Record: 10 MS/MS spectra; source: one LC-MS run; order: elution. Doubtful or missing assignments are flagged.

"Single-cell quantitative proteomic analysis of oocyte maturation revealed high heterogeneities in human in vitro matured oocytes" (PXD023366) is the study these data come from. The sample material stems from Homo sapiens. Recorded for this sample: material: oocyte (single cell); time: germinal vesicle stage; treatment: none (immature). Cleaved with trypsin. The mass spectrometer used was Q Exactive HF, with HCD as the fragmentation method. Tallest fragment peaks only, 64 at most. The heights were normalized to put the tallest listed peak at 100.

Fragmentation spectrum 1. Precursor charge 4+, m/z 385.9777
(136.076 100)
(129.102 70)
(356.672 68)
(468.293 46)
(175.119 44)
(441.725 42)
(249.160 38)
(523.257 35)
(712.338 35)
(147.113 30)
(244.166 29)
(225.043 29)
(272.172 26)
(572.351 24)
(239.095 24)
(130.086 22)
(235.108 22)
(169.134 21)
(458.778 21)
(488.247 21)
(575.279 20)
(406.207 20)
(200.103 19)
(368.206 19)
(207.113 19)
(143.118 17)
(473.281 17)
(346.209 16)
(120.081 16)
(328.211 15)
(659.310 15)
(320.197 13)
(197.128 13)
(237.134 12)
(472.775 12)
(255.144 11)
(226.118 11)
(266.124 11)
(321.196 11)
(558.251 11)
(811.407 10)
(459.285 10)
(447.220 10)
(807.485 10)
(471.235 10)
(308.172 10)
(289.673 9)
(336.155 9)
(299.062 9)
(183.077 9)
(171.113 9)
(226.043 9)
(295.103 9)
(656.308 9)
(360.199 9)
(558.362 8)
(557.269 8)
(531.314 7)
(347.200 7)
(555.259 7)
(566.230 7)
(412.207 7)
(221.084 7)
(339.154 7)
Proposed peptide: GKRPSPLAHQPVPR at M+1 (leaning)
Fragment assignments:
mz,ion
175.12,y1
255.14,y2-NH3
272.17,y2
468.29,y4
472.78,b9²⁺
807.49,b8

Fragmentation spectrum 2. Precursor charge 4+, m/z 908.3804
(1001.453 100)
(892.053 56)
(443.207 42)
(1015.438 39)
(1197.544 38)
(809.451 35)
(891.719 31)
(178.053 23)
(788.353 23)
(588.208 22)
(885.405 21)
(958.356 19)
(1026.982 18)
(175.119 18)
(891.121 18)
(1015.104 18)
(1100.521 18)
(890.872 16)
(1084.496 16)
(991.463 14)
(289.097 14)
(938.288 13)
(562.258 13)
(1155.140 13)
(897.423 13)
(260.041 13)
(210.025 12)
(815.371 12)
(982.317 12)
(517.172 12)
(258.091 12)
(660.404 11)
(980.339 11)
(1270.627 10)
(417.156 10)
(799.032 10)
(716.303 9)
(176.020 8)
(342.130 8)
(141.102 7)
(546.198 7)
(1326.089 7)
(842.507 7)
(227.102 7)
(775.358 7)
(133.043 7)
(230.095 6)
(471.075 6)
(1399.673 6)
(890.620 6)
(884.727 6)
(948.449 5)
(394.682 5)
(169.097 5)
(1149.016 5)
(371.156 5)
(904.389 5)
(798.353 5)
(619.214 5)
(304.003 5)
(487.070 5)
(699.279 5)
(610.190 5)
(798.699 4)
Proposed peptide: APGSC[+57.0215]DPGTDPC[+57.0215]PEDASTPRPPEASSSPPEGSQDR with a sodium ion in place of a proton (+21.982 Da); the site is not settled (tentative)
Fragment assignments:
mz,ion
133.04,C(cam) immonium
141.10,a2
169.10,b2
175.12,y1
342.13,int. PED
371.16,int. DPGT
394.68,y7²⁺
443.21,y8²⁺
517.17,int. PGSC[+57.0215]D
562.26,y5
588.21,b6
788.35,y7
798.70,y23³⁺
799.03,y23³⁺ M+1
885.41,y8
890.62,y34⁴⁺
890.87,y34⁴⁺ M+1
891.12,y34⁴⁺ M+2
897.42,y17²⁺
980.34,b10
991.46,y19²⁺
1015.10,y29³⁺
1015.44,y29³⁺ M+1
1026.98,y20²⁺
1084.50,y21²⁺
1149.02,y22²⁺
1197.54,y23²⁺
1326.09,y25²⁺

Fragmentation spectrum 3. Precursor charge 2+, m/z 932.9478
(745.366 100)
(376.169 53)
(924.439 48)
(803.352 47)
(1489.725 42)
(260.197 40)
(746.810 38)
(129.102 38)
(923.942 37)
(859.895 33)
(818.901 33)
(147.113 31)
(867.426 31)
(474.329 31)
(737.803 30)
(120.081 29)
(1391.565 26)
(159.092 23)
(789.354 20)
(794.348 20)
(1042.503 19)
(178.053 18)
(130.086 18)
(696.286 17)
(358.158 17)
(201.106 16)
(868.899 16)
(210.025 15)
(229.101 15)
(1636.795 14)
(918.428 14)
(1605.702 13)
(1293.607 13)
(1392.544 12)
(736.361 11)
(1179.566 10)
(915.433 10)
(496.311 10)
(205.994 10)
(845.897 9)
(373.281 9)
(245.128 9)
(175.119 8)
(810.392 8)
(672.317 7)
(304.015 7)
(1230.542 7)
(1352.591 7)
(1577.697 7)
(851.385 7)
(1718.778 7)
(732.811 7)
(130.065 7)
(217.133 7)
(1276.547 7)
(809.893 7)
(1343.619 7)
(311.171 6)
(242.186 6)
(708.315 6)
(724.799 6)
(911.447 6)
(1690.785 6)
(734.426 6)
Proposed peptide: MPFPVNHGASSEDTLLK + a sodium ion in place of a proton (+21.982 Da) (site open) (fairly confident)
Fragment assignments:
mz,ion
120.08,F immonium
129.10,y1-H2O
130.09,y1-NH3
147.11,y1
201.11,a2
217.13,int. PF-CO
229.10,b2
242.19,y2-H2O
245.13,int. PF
260.20,y2
311.17,int. PVN
358.16,b3-H2O
373.28,y3
376.17,b3
474.33,y4
696.29,b13²⁺
736.36,y14-H2O²⁺
737.80,b14-H2O²⁺
745.37,y14²⁺
746.81,b14²⁺
794.35,b15-H2O²⁺
803.35,b15²⁺
809.89,y15-H2O²⁺
810.39,y7-NH3
818.90,y15²⁺
851.39,b16-NH3²⁺
859.90,b16²⁺
867.43,y16²⁺
923.94,parent-H2O²⁺
924.44,parent-NH3²⁺
1042.50,y10
1179.57,y11
1276.55,b12
1293.61,y12
1391.57,b13
1489.73,y14
1577.70,a15
1605.70,b15
1636.80,y15
1690.79,a16
1718.78,b16

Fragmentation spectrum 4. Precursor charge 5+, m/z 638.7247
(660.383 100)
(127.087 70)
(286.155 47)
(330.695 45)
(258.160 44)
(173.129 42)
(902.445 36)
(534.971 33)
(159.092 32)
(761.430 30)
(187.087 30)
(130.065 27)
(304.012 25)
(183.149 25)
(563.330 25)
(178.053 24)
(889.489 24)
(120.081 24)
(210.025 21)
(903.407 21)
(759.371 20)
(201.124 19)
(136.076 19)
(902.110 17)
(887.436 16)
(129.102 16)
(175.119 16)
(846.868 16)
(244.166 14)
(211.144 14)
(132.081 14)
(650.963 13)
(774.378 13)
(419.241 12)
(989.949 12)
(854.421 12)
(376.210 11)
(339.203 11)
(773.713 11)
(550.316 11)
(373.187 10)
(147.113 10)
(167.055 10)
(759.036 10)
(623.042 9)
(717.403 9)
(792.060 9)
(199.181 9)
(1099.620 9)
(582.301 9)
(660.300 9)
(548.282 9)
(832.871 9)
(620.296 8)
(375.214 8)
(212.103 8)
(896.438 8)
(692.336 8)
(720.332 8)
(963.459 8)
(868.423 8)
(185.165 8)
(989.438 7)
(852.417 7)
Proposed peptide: VWSLTGQVAEDRFPESHLPIQTPGAFLR with a potassium ion in place of a proton (+37.956 Da) (unlocalised) (tentative)
Fragment assignments:
mz,ion
120.08,F immonium
159.09,W immonium
175.12,y1
258.16,a2
286.16,b2
330.70,y6²⁺
339.20,int. PIQ
373.19,b3
550.32,y10²⁺
563.33,y5
660.38,y6
761.43,y7
773.71,y20³⁺
868.42,y23³⁺
889.49,y8
902.11,y24³⁺
902.45,y24³⁺ M+1
989.44,b17²⁺
1099.62,y10

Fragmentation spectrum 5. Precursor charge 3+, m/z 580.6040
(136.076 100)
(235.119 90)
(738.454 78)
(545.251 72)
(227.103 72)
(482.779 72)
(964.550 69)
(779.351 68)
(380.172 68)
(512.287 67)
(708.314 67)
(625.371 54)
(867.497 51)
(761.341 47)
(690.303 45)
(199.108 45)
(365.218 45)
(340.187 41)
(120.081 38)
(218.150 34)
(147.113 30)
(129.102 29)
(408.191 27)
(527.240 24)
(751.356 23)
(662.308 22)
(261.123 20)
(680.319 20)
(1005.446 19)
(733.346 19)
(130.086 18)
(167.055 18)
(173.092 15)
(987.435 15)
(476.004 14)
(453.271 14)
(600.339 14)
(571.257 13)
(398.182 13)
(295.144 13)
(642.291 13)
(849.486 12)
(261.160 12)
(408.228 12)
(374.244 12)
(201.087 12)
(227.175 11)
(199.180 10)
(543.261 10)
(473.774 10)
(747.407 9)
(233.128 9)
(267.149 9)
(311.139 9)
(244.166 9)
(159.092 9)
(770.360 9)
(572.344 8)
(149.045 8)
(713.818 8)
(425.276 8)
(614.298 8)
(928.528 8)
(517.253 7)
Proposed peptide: no reliable match

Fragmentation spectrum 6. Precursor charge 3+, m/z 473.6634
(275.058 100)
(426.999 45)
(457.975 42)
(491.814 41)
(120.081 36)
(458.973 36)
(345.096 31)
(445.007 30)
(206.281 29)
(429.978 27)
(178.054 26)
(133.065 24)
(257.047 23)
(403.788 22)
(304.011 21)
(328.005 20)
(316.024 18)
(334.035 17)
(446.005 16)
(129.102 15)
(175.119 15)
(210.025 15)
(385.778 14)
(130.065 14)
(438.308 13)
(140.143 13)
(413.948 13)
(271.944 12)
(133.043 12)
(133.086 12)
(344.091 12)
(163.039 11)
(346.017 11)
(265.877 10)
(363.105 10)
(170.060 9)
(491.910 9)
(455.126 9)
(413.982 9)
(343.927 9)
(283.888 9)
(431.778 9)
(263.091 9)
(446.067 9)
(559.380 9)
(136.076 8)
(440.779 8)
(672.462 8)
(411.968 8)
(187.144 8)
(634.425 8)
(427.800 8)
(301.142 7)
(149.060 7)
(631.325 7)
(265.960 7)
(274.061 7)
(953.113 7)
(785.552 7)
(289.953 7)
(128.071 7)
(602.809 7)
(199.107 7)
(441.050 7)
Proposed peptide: KVPIPVLLVSLLK (tentative)
Fragment assignments:
mz,ion
129.10,y1-H2O
187.14,y3²⁺
438.31,b4
559.38,y5
634.43,b6
672.46,y6
785.55,y7

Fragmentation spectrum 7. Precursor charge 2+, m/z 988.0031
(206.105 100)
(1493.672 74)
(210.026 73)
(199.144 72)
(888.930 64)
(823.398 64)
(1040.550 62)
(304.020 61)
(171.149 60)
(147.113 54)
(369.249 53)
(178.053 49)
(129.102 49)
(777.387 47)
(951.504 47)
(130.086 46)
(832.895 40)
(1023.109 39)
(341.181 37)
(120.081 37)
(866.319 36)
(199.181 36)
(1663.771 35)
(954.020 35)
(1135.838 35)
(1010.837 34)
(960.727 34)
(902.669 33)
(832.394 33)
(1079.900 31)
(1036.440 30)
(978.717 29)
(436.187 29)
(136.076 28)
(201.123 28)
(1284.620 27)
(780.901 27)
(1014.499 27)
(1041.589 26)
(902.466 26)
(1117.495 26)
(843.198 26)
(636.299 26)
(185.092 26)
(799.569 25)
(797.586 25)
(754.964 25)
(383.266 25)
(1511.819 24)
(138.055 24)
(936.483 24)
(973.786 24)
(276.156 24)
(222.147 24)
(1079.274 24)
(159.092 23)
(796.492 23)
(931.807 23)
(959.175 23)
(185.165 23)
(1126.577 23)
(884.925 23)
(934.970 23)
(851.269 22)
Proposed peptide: none found

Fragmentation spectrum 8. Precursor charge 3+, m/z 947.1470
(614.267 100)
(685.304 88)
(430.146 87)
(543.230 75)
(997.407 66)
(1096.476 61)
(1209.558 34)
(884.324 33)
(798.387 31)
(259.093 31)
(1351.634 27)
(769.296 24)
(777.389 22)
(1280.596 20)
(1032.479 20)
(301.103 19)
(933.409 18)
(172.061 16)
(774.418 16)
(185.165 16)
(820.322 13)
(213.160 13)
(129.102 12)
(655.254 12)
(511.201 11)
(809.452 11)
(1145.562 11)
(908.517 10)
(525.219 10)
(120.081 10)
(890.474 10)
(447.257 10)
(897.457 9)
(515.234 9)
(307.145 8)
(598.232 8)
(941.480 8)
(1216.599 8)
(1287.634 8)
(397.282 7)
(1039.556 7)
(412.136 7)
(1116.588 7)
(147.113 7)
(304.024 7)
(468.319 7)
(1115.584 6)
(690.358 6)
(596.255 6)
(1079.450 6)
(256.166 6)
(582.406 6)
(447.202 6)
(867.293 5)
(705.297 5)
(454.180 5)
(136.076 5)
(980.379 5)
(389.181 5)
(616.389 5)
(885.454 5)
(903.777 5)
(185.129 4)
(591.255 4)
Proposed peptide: VIFSEEITN[+0.9840]LSQM[+15.9949]TLNVQGPSC[+57.0215]ILK at M+1 (tentative); alternatively VIFSEEITNLSQM[+15.9949]TLN[+0.9840]VQGPSC[+57.0215]ILK at M+1 (doubtful); alternatively VIFSEEITNLSQ[+0.9840]M[+15.9949]TLNVQGPSC[+57.0215]ILK at M+1 (doubtful)
Fragment assignments under the best match:
mz,ion
120.08,F immonium
129.10,y1-H2O
147.11,y1
185.17,a2
213.16,b2
447.26,b4
774.42,y7
885.45,y8-NH3
1115.58,y10
1116.59,y10 M+1
1216.60,b11-H2O

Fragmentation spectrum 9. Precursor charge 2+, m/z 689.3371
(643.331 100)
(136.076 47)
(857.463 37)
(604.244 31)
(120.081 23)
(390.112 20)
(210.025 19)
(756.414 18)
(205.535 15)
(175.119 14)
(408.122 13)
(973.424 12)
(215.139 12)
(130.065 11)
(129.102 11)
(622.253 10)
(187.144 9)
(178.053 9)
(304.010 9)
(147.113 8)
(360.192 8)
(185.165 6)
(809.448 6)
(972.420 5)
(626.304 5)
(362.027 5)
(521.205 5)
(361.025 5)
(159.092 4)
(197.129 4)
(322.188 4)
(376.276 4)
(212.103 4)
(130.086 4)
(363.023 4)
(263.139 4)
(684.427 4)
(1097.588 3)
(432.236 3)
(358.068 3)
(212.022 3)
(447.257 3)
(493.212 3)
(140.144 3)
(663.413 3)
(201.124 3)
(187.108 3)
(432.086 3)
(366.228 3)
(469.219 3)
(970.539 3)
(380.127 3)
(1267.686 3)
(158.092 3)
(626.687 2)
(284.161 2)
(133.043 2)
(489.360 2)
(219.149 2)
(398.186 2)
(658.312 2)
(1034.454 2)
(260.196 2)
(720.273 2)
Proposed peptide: C[+39.9949]TYLTIPNWAR (leaning)
Fragment assignments:
mz,ion
136.08,Y immonium
158.09,y1-NH3
159.09,W immonium
175.12,y1
187.14,int. LT-CO
197.13,int. LT-H2O
212.10,int. PN
215.14,int. LT
380.13,a3
390.11,b3-H2O
398.19,int. PNW
408.12,b3
432.24,y3
469.22,int. PNWA
493.21,a4
521.21,b4
604.24,b5-H2O
622.25,b5
626.30,y5-NH3
643.33,y5
756.41,y6
857.46,y7
970.54,y8

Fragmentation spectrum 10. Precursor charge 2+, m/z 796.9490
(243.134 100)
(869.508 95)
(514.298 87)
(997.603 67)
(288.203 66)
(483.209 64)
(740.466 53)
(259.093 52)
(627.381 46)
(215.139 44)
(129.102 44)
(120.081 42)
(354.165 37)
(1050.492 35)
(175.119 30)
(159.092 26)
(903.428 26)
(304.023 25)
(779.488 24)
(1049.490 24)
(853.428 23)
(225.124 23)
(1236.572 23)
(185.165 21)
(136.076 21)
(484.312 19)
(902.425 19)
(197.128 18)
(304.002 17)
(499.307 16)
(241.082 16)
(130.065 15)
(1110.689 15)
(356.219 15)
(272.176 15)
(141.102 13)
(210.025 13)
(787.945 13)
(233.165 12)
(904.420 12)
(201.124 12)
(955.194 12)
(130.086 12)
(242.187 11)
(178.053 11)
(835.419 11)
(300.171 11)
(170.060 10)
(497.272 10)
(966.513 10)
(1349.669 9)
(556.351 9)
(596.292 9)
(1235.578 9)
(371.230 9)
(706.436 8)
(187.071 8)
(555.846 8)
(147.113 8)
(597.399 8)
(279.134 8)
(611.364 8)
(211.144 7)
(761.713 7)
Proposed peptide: EIEE[-18.0106]LKELLPEIR (leaning); alternatively EIE[-18.0106]ELKELLPEIR (doubtful)
These differ only in where the modification sits.
Fragment assignments under the best match:
mz,ion
175.12,y1
211.14,int. LP
215.14,a2
225.12,b2-H2O
241.08,int. EE[-18.0106]
242.19,int. LK
243.13,b2
288.20,y2
354.17,b3-H2O
356.22,int. ELL
371.23,int. LKE
483.21,b4
484.31,int. LKEL
497.27,y4-NH3
499.31,y8²⁺
514.30,y4
555.85,y9²⁺
556.35,y9²⁺ M+1
596.29,b5
611.36,y10²⁺
627.38,y5
740.47,y6
787.95,parent-H2O²⁺
835.42,b7-H2O
853.43,b7
869.51,y7
966.51,b8
997.60,y8
1110.69,y9